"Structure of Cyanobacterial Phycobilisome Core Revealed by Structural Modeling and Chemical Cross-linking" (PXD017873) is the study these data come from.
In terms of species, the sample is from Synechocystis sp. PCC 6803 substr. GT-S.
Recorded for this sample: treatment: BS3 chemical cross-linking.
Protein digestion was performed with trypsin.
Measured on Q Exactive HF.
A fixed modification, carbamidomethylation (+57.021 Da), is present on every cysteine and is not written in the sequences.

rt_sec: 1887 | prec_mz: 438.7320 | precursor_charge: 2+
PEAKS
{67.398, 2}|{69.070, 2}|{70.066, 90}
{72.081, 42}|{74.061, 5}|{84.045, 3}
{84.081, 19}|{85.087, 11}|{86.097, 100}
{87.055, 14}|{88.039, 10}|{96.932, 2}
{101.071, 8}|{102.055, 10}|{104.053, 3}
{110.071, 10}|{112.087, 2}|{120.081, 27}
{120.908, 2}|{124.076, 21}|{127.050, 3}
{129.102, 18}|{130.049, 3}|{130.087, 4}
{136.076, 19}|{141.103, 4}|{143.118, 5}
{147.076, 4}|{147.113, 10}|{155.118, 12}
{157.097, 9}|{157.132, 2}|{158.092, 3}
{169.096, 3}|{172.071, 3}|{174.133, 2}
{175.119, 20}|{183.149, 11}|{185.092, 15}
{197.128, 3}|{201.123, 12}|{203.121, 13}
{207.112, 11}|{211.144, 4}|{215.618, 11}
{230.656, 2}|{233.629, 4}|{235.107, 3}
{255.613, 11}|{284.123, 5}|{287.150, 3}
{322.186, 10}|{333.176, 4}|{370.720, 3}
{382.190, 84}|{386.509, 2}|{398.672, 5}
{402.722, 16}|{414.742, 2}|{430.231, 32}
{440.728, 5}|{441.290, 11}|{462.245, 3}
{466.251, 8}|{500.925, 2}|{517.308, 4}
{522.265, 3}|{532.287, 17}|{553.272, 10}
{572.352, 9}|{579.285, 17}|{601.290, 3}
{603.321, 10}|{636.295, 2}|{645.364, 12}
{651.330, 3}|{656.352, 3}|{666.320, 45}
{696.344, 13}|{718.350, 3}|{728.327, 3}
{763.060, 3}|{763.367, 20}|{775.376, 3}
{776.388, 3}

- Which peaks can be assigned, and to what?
  175.119 = y(1), 322.186 = y(2), 522.265 = y(4), 579.285 = y(5), 666.320 = y(6), 763.367 = y(7), 382.190 = y(7)++, 211.144 = b(2), 158.092 = y(1)-NH3, 183.149 = a(2), 157.097 = int(PS-CO), 185.092 = int(PS), 70.066 = Imm-P, 84.045 = Imm-E-H2O, 86.097 = Imm-L/I, 102.055 = Imm-E, 112.087 = Imm-R-NH3, 120.081 = Imm-F

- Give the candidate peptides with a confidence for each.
  IPSGAEFR
Match confidence: very strong, 99%

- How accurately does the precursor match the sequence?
  The deviation from the calculated m/z of 438.7323 is -0.8 ppm.

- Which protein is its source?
  Glutathione synthetase (gshB, P73493), residues 233 to 240.

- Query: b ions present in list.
  b2.

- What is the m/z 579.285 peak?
  m/z 579.285: y(5), the last 5 residues (GAEFR), charge 1+.